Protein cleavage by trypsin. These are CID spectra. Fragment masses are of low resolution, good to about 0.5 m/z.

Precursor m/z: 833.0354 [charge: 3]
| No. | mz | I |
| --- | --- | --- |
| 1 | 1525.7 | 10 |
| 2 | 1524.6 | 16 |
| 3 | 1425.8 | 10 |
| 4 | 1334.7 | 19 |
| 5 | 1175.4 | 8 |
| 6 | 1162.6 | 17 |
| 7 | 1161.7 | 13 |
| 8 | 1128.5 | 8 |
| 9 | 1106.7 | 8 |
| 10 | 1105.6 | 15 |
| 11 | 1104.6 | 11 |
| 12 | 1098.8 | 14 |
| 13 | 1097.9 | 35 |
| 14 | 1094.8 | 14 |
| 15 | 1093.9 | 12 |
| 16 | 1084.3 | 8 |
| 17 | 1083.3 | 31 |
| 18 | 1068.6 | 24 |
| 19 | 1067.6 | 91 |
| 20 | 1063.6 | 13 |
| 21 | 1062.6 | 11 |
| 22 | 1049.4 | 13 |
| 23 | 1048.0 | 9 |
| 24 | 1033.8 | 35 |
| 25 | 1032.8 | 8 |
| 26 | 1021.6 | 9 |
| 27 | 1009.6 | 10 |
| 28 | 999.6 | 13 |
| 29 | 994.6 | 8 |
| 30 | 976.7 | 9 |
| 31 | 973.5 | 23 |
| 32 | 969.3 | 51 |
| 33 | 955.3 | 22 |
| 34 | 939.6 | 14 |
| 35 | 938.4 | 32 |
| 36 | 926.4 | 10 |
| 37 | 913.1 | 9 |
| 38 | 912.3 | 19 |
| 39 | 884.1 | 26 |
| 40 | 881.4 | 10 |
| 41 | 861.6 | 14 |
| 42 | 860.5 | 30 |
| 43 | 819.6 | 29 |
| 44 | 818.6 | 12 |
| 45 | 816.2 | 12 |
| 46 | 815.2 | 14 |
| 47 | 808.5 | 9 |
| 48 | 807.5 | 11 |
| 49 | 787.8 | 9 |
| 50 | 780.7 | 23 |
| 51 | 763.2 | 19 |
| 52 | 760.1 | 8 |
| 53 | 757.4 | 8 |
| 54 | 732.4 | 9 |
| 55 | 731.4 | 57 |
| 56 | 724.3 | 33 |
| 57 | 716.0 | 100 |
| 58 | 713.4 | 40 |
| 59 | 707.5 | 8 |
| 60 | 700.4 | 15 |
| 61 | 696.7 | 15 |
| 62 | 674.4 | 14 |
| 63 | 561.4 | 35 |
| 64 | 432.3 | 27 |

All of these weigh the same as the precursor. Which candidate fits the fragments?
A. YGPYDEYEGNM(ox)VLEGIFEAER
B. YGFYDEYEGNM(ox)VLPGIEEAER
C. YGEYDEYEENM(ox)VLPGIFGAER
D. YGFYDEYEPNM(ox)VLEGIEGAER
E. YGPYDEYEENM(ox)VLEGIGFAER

Pick D, YGFYDEYEPNM(ox)VLEGIEGAER. The number of matched b and y ions is 2 for A, 6 for B, 3 for C, 13 for D and 0 for E.

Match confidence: 99%
Assignments: 432.3 (y4) | 561.4 (y5) | 674.4 (y6) | 713.4 (b11²⁺) | 716.0 (y13²⁺) | 731.4 (y7) | 732.4 (y7 13C) | 757.4 (b6-H2O) | 763.2 (b12²⁺) | 780.7 (y14²⁺) | 819.6 (b13²⁺) | 860.5 (y8) | 861.6 (y8 13C) | 884.1 (b14²⁺) | 912.3 (b15²⁺) | 926.4 (y16²⁺) | 938.4 (b7) | 939.6 (b7 13C) | 969.3 (b16²⁺) | 973.5 (y9) | 1033.8 (b17²⁺) | 1049.4 (b8-H2O) | 1067.6 (b8) | 1068.6 (b8 13C) | 1097.9 (b19²⁺) | 1524.6 (b12) | 1525.7 (b12 13C)